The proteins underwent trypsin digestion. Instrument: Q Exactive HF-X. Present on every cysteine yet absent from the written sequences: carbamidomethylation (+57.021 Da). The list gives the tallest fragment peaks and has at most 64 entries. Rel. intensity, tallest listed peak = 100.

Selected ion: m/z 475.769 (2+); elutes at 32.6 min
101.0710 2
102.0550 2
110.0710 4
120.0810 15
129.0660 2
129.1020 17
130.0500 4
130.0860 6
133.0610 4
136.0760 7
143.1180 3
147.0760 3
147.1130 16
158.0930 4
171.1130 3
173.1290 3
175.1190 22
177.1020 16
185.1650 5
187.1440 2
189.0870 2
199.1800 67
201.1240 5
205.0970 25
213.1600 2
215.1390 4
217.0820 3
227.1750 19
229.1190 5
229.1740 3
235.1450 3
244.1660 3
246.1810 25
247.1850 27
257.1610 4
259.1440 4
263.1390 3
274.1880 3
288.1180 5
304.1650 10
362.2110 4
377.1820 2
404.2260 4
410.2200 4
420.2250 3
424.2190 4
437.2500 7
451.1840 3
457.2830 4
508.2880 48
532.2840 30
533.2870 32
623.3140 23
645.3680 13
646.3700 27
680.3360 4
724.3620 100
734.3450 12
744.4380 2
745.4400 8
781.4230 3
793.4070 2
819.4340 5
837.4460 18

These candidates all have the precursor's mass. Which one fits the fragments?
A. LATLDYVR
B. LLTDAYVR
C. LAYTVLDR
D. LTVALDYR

Candidate B. Counting the matched b and y ions gives 4 for A, 8 for B, 2 for C and 3 for D.

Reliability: confident
Ion assignments: y6 724.3620; a2 199.1800; y4 508.2880; y5 623.3140; y1 175.1190; b2 227.1750; y7 837.4460; immonium Y 136.0760; y3 437.2500; y7-H2O 819.4340; int(TDA) 288.1180; y7-H2O++ 410.2200; int(LT) 215.1390; y2-NH3 257.1610; y1-NH3 158.0930; int(TDAY) 451.1840; int(TD) 217.0820; int(YV-CO) 235.1450; y2 274.1880; y3-NH3 420.2250; int(YV) 263.1390; int(TD-CO) 189.0870; int(LT-CO) 187.1440
Probable second peptide in the scan: GFVLGATAGR (2+), giving b2 205.0970; b3 304.1650; y4 404.2260; y6 532.2840; y7 645.3680; y8 744.4380